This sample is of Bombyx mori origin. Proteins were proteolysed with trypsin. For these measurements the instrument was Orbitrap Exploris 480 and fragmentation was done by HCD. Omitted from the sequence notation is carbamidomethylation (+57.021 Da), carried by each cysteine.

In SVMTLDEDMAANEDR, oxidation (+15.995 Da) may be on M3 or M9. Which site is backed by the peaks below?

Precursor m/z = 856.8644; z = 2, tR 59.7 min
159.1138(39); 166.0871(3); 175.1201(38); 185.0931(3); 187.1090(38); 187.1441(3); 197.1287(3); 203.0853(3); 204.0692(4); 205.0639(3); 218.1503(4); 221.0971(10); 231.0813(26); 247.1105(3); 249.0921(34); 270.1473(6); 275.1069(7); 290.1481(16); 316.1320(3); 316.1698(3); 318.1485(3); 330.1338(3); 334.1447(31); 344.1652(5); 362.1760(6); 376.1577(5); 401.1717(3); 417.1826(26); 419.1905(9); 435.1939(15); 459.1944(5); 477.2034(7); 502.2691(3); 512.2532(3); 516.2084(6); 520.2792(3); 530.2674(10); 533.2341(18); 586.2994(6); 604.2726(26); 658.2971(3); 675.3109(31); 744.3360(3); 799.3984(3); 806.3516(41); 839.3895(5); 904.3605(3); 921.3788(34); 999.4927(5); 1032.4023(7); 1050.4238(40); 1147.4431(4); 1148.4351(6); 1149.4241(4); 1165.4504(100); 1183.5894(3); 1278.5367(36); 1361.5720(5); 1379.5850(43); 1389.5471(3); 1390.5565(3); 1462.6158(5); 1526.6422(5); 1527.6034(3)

The site turns out to be M3: SVM(ox)TLDEDMAANEDR. y7 at 806.3516, y10 at 1165.4504 and y12 at 1379.5850 will fit M3 but will not fit M9.

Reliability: almost certain
Matched peaks: 159.1138 a2, 175.1201 y1, 187.1090 b2, 203.0853 internal MA, 221.0971 internal M(ox)T-CO, 231.0813 internal M(ox)T-H2O, 247.1105 internal VM(ox), 249.0921 internal M(ox)T, 270.1473 b3-CH4SO, 290.1481 y2, 316.1320 b3-H2O, 334.1447 b3, 344.1652 internal M(ox)TL-H2O, 362.1760 internal M(ox)TL, 417.1826 b4-H2O, 419.1905 y3, 435.1939 b4, 477.2034 internal M(ox)TLD, 516.2084 y4-NH3, 530.2674 b5-H2O, 533.2341 y4, 604.2726 y5, 675.3109 y6, 806.3516 y7, 904.3605 y8-NH3, 921.3788 y8, 1050.4238 y9, 1147.4431 y10-H2O, 1165.4504 y10, 1278.5367 y11, 1361.5720 y12-H2O, 1379.5850 y12, 1462.6158 y13-CH4SO